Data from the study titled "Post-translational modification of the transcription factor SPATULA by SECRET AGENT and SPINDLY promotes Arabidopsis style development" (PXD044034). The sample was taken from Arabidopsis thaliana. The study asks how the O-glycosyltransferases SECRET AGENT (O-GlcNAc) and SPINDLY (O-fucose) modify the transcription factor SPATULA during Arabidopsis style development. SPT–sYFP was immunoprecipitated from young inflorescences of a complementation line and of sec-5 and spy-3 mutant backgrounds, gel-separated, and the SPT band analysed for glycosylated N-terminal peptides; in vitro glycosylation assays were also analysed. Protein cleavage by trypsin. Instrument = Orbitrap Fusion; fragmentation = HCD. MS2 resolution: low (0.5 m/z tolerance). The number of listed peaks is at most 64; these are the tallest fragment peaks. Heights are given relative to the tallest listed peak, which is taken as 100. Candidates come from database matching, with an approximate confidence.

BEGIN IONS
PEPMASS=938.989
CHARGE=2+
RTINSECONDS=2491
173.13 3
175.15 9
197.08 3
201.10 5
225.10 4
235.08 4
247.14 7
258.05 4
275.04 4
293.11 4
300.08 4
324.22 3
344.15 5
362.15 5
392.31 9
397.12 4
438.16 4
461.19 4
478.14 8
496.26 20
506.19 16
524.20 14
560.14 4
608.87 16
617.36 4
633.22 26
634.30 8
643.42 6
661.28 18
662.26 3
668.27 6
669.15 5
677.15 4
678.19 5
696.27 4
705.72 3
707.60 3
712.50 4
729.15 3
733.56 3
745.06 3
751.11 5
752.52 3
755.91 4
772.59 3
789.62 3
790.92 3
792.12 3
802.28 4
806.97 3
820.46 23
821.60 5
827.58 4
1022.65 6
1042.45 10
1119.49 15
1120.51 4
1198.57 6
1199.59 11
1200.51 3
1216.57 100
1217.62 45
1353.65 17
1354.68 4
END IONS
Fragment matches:
y1	175.15
y5	634.30
y7	820.46
y10	1119.49
y11	1216.57
y11 2+	608.87
y12	1353.65
b2	201.10
b3	300.08
b5	524.20
b6	661.28
y5-NH3	617.36
y11-H2O	1198.57
y11-NH3	1199.59
b5-H2O	506.19
b6-H2O	643.42
a2	173.13
a5	496.26
a6	633.22
b6 13C	662.26
y7 13C	821.60
y10 13C	1120.51
y11-NH3 13C	1200.51
y11 13C	1217.62
y12 13C	1354.68
Peptide matches:
#1 SLVSHHPPSDSVLMSKR (99%)
Chemical formula: C80H133N25O25S
Calculated mass: 1875.9625 Da
Matched intensity: 69%
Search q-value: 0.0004
Observed mass: 1875.963 Da